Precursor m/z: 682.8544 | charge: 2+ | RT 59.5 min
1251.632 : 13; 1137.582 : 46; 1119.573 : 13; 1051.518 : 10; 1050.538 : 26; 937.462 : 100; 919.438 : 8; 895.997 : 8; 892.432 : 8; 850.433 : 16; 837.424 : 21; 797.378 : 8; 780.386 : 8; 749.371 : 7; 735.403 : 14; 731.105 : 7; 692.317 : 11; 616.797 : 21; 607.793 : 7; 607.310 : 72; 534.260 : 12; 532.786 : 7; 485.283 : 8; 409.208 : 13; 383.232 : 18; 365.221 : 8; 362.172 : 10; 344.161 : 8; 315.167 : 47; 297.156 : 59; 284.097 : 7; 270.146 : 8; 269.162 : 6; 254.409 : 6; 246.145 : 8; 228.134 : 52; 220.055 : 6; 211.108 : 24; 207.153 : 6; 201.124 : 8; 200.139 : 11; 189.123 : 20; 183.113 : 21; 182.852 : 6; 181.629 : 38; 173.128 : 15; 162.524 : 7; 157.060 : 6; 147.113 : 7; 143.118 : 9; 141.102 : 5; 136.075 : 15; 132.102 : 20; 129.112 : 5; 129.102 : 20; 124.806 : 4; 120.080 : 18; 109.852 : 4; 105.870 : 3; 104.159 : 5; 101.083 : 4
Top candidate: INSISDKPTYGGL, probability 99%
Modifications: none; Chemical formula: C60H97N15O21; Calculated mass: 1363.6983 Da; Precursor mass error: -3.0 ppm; Intensity explained: 64%; Specificity: one end was not made by the enzyme
Ion assignments:
1251.632 : 13 <y12>; 1137.582 : 46 <y11>; 1119.573 : 13 <b10>; 1051.518 : 10 <?>; 1050.538 : 26 <y10>; 937.462 : 100 <y9>; 919.438 : 8 <?>; 895.997 : 8 <?>; 892.432 : 8 <?>; 850.433 : 16 <y8>; 837.424 : 21 <?>; 797.378 : 8 <?>; 780.386 : 8 <?>; 749.371 : 7 <?>; 735.403 : 14 <y7>; 731.105 : 7 <?>; 692.317 : 11 <?>; 616.797 : 21 <?>; 607.793 : 7 <?>; 607.310 : 72 <y6>; 534.260 : 12 <?>; 532.786 : 7 <?>; 485.283 : 8 <?>; 409.208 : 13 <y4>; 383.232 : 18 <?>; 365.221 : 8 <?>; 362.172 : 10 <int PTY>; 344.161 : 8 <int PTY-H2O>; 315.167 : 47 <b3>; 297.156 : 59 <b3-H2O>; 284.097 : 7 <?>; 270.146 : 8 <?>; 269.162 : 6 <?>; 254.409 : 6 <?>; 246.145 : 8 <y3>; 228.134 : 52 <b2>; 220.055 : 6 <?>; 211.108 : 24 <b2-NH3>; 207.153 : 6 <?>; 201.124 : 8 <int SI>; 200.139 : 11 <a2>; 189.123 : 20 <y2>; 183.113 : 21 <int SI-H2O>; 182.852 : 6 <?>; 181.629 : 38 <?>; 173.128 : 15 <int SI-CO>; 162.524 : 7 <?>; 157.060 : 6 <?>; 147.113 : 7 <?>; 143.118 : 9 <?>; 141.102 : 5 <?>; 136.075 : 15 <imm. Y>; 132.102 : 20 <y1>; 129.112 : 5 <?>; 129.102 : 20 <?>; 124.806 : 4 <?>; 120.080 : 18 <?>; 109.852 : 4 <?>; 105.870 : 3 <?>; 104.159 : 5 <?>; 101.083 : 4 <?>

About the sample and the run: The sample is from Arabidopsis thaliana. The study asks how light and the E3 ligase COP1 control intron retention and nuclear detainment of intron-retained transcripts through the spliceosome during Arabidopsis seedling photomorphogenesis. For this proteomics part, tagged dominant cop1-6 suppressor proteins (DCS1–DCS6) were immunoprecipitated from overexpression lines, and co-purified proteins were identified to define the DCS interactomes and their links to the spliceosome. The sample: genotype: DCS2 overexpression (YFP tag); treatment: immunoprecipitation bait DCS2 (YFP tag). Protein digestion was performed with trypsin. Instrument: Orbitrap Fusion; fragmentation: HCD.